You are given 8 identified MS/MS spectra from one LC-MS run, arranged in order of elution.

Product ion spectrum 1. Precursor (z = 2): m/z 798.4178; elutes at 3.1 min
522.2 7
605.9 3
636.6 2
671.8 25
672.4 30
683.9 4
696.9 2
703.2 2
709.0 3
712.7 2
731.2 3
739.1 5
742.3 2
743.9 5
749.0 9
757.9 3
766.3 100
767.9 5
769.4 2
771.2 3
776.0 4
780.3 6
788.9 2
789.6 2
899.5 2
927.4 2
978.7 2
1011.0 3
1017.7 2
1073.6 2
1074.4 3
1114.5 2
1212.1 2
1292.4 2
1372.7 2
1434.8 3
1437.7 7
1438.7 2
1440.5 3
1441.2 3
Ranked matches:
- [+304.2054]-C[+57.0215]GGPNHM[+15.9949]AK[+304.2054]	90%
Cleavages seen: 2 of 8
Taxon: Saccharomyces cerevisiae
Neutral mass: 1594.821 Da
Assignments:
522.2 7 unknown
605.9 3 unknown
636.6 2 unknown
671.8 25 unknown
672.4 30 unknown
683.9 4 unknown
696.9 2 unknown
703.2 2 unknown
709.0 3 unknown
712.7 2 unknown
731.2 3 unknown
739.1 5 unknown
742.3 2 unknown
743.9 5 unknown
749.0 9 unknown
757.9 3 unknown
766.3 100 unknown
767.9 5 unknown
769.4 2 unknown
771.2 3 unknown
776.0 4 unknown
780.3 6 unknown
788.9 2 unknown
789.6 2 unknown
899.5 2 unknown
927.4 2 b6
978.7 2 unknown
1011.0 3 unknown
1017.7 2 y6
1073.6 2 unknown
1074.4 3 unknown
1114.5 2 unknown
1212.1 2 unknown
1292.4 2 unknown
1372.7 2 unknown
1434.8 3 unknown
1437.7 7 unknown
1438.7 2 unknown
1440.5 3 unknown
1441.2 3 unknown

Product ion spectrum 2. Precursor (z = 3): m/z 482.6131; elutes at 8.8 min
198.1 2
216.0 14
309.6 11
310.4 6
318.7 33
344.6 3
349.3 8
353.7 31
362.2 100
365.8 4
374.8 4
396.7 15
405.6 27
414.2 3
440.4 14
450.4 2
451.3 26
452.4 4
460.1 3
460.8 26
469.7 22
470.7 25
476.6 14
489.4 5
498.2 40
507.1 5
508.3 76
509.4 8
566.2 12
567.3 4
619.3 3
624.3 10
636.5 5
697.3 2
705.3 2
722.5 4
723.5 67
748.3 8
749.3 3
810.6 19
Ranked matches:
- [+304.2054]-FDGVSQGK[+304.2054]	99%
Cleavages seen: 5 of 7
Taxon: Saccharomyces cerevisiae
Neutral mass: 1444.817 Da
Assignments:
198.1 2 unknown
216.0 14 unknown
309.6 11 unknown
310.4 6 unknown
318.7 33 y3(2+)
344.6 3 unknown
349.3 8 unknown
353.7 31 unknown
362.2 100 b4(2+) or y4(2+)
365.8 4 unknown
374.8 4 unknown
396.7 15 b5-H2O(2+)
405.6 27 b5(2+)
414.2 3 unknown
440.4 14 y6(2+)
450.4 2 unknown
451.3 26 y1
452.4 4 unknown
460.1 3 unknown
460.8 26 b6-H2O(2+)
469.7 22 b6(2+)
470.7 25 unknown
476.6 14 unknown
489.4 5 unknown
498.2 40 b7(2+) or y7(2+)
507.1 5 unknown
508.3 76 y2
509.4 8 y2 M+1
566.2 12 unknown
567.3 4 unknown
619.3 3 unknown
624.3 10 b3
636.5 5 y3
697.3 2 unknown
705.3 2 unknown
722.5 4 unknown
723.5 67 y4 or b4
748.3 8 unknown
749.3 3 unknown
810.6 19 b5

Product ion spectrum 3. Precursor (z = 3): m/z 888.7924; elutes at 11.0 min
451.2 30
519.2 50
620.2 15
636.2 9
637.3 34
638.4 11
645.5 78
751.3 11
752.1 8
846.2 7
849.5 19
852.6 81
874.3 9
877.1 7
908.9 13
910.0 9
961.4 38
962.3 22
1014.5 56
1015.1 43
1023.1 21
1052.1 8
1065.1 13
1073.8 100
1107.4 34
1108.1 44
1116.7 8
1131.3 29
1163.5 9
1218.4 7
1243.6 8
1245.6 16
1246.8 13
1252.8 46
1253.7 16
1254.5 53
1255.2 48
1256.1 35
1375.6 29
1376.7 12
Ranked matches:
- [+304.2054]-VDTPEDTTPDNGRLPDADK[+304.2054]	99%
Cleavages seen: 10 of 18
Taxon: Saccharomyces cerevisiae
Neutral mass: 2663.355 Da
Assignments:
451.2 30 y1
519.2 50 b2
620.2 15 b3
636.2 9 unknown
637.3 34 y3
638.4 11 y3 M+1
645.5 78 y9(2+)
751.3 11 y11(2+)
752.1 8 unknown
846.2 7 b5
849.5 19 y5
852.6 81 y13(2+)
874.3 9 unknown
877.1 7 unknown
908.9 13 b14(2+)
910.0 9 unknown
961.4 38 b6
962.3 22 b6 M+1
1014.5 56 b16(2+)
1015.1 43 unknown
1023.1 21 y16(2+)
1052.1 8 unknown
1065.1 13 unknown
1073.8 100 y17(2+)
1107.4 34 b18(2+)
1108.1 44 unknown
1116.7 8 unknown
1131.3 29 y18(2+)
1163.5 9 b8
1218.4 7 unknown
1243.6 8 unknown
1245.6 16 unknown
1246.8 13 unknown
1252.8 46 unknown
1253.7 16 unknown
1254.5 53 unknown
1255.2 48 unknown
1256.1 35 unknown
1375.6 29 b10
1376.7 12 b10 M+1

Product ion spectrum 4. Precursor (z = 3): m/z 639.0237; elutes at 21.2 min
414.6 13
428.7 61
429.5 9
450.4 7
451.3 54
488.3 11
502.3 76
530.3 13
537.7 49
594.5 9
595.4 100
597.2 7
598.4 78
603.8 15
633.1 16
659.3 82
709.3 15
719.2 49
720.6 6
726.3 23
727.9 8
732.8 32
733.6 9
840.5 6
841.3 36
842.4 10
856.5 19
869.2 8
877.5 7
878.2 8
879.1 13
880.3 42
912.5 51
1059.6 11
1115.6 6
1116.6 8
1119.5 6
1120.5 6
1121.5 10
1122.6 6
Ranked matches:
- [+304.2054]-AITEHFADQFK[+304.2054]	99%
Cleavages seen: 7 of 10
Taxon: Saccharomyces cerevisiae
Neutral mass: 1914.049 Da
Assignments:
414.6 13 unknown
428.7 61 b5(2+)
429.5 9 unknown
450.4 7 unknown
451.3 54 y1
488.3 11 unknown
502.3 76 b6(2+)
530.3 13 y6(2+)
537.7 49 b7(2+)
594.5 9 unknown
595.4 100 b8(2+)
597.2 7 unknown
598.4 78 y2
603.8 15 unknown
633.1 16 precursor-H2O(3+)
659.3 82 b9(2+)
709.3 15 y3-NH3
719.2 49 b4
720.6 6 unknown
726.3 23 y3
727.9 8 unknown
732.8 32 b10(2+)
733.6 9 unknown
840.5 6 unknown
841.3 36 y4
842.4 10 y4 M+1
856.5 19 b5
869.2 8 unknown
877.5 7 unknown
878.2 8 unknown
879.1 13 unknown
880.3 42 unknown
912.5 51 y5
1059.6 11 y6
1115.6 6 unknown
1116.6 8 unknown
1119.5 6 unknown
1120.5 6 unknown
1121.5 10 unknown
1122.6 6 unknown

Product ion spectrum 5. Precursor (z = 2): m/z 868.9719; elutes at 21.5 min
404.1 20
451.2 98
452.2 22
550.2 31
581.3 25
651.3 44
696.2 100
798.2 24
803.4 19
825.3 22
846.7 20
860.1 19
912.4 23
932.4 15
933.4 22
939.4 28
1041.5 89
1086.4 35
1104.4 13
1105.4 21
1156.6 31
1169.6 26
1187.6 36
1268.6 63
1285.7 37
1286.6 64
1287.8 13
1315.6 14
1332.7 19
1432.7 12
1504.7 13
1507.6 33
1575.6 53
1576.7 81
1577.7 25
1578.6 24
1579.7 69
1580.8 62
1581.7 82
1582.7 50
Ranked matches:
- [+304.2054]-FEDENFTVK[+304.2054]	99%
Cleavages seen: 8 of 8
Taxon: Saccharomyces cerevisiae
Neutral mass: 1735.929 Da
Assignments:
404.1 20 unknown
451.2 98 y1
452.2 22 unknown
550.2 31 y2
581.3 25 b2
651.3 44 y3
696.2 100 b3
798.2 24 y4
803.4 19 unknown
825.3 22 b4
846.7 20 unknown
860.1 19 precursor-H2O(2+)
912.4 23 y5
932.4 15 unknown
933.4 22 unknown
939.4 28 b5
1041.5 89 y6
1086.4 35 b6
1104.4 13 unknown
1105.4 21 unknown
1156.6 31 y7
1169.6 26 b7-H2O
1187.6 36 b7
1268.6 63 b8-H2O or y8-NH3
1285.7 37 y8
1286.6 64 b8
1287.8 13 b8 M+1
1315.6 14 unknown
1332.7 19 unknown
1432.7 12 unknown
1504.7 13 unknown
1507.6 33 unknown
1575.6 53 unknown
1576.7 81 unknown
1577.7 25 unknown
1578.6 24 unknown
1579.7 69 unknown
1580.8 62 unknown
1581.7 82 unknown
1582.7 50 unknown

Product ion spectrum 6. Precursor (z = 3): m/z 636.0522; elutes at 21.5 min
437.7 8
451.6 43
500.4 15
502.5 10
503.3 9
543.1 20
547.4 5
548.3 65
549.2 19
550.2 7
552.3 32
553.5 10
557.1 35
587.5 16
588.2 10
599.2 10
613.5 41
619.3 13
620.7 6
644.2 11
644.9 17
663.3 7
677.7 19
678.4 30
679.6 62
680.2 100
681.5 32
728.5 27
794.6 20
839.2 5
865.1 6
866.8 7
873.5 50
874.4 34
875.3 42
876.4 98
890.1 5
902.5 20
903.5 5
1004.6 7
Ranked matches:
- [+304.2054]-RNMPVPILETK[+304.2054]	99%
Cleavages seen: 5 of 10
Taxon: Saccharomyces cerevisiae
Neutral mass: 1905.135 Da
Assignments:
437.7 8 unknown
451.6 43 y1
500.4 15 b6(2+)
502.5 10 unknown
503.3 9 y6(2+)
543.1 20 unknown
547.4 5 a2
548.3 65 unknown
549.2 19 unknown
550.2 7 unknown
552.3 32 y2 or y7(2+)
553.5 10 unknown
557.1 35 b7(2+)
587.5 16 unknown
588.2 10 unknown
599.2 10 unknown
613.5 41 b8(2+)
619.3 13 unknown
620.7 6 unknown
644.2 11 unknown
644.9 17 unknown
663.3 7 unknown
677.7 19 unknown
678.4 30 b9(2+) or a3
679.6 62 unknown
680.2 100 unknown
681.5 32 y3
728.5 27 b10(2+)
794.6 20 y4
839.2 5 unknown
865.1 6 unknown
866.8 7 unknown
873.5 50 unknown
874.4 34 unknown
875.3 42 unknown
876.4 98 unknown
890.1 5 unknown
902.5 20 b5
903.5 5 b5 M+1
1004.6 7 y6

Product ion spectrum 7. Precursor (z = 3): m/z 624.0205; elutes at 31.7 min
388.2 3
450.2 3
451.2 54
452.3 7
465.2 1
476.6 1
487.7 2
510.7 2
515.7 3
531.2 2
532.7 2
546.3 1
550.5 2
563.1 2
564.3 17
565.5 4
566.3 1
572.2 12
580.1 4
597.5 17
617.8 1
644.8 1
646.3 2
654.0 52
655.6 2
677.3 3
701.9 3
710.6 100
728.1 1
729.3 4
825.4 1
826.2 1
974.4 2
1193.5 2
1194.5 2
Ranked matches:
- [+304.2054]-WSVEEEELLK[+304.2054]	99%
Cleavages seen: 2 of 9
Taxon: Saccharomyces cerevisiae
Neutral mass: 1869.040 Da
Assignments:
388.2 3 unknown
450.2 3 unknown
451.2 54 y1
452.3 7 y1 M+1
465.2 1 unknown
476.6 1 unknown
487.7 2 unknown
510.7 2 unknown
515.7 3 unknown
531.2 2 unknown
532.7 2 unknown
546.3 1 unknown
550.5 2 unknown
563.1 2 unknown
564.3 17 y2
565.5 4 y2 M+1
566.3 1 unknown
572.2 12 unknown
580.1 4 unknown
597.5 17 y7(2+) or b7(2+)
617.8 1 unknown
644.8 1 unknown
646.3 2 unknown
654.0 52 b8(2+)
655.6 2 unknown
677.3 3 unknown
701.9 3 unknown
710.6 100 b9(2+)
728.1 1 unknown
729.3 4 unknown
825.4 1 unknown
826.2 1 unknown
974.4 2 unknown
1193.5 2 unknown
1194.5 2 unknown

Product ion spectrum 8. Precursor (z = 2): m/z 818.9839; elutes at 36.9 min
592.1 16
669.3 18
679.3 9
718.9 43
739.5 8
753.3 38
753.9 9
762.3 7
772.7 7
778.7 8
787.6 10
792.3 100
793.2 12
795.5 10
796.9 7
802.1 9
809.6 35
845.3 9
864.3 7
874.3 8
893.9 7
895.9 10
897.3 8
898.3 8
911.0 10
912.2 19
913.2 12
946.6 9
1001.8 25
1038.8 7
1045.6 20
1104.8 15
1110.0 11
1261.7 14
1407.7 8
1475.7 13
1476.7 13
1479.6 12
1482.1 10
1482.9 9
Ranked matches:
- [+304.2054]-ATDSIPIIFTVR	90%
Cleavages seen: 4 of 11
Taxon: Saccharomyces cerevisiae
Neutral mass: 1635.953 Da
Assignments:
592.1 16 b3
669.3 18 unknown
679.3 9 b4
718.9 43 unknown
739.5 8 unknown
753.3 38 unknown
753.9 9 unknown
762.3 7 unknown
772.7 7 unknown
778.7 8 unknown
787.6 10 unknown
792.3 100 b5
793.2 12 b5 M+1
795.5 10 unknown
796.9 7 unknown
802.1 9 unknown
809.6 35 precursor-H2O(2+)
845.3 9 y7
864.3 7 unknown
874.3 8 unknown
893.9 7 unknown
895.9 10 unknown
897.3 8 unknown
898.3 8 unknown
911.0 10 unknown
912.2 19 unknown
913.2 12 unknown
946.6 9 unknown
1001.8 25 unknown
1038.8 7 unknown
1045.6 20 y9
1104.8 15 unknown
1110.0 11 unknown
1261.7 14 y11
1407.7 8 unknown
1475.7 13 unknown
1476.7 13 unknown
1479.6 12 unknown
1482.1 10 unknown
1482.9 9 unknown

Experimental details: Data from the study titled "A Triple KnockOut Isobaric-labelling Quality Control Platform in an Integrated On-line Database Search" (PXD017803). The origin of the sample is Saccharomyces cerevisiae. Digested with trypsin. Fragmentation | CID. MS2 resolution: low (0.5 m/z tolerance).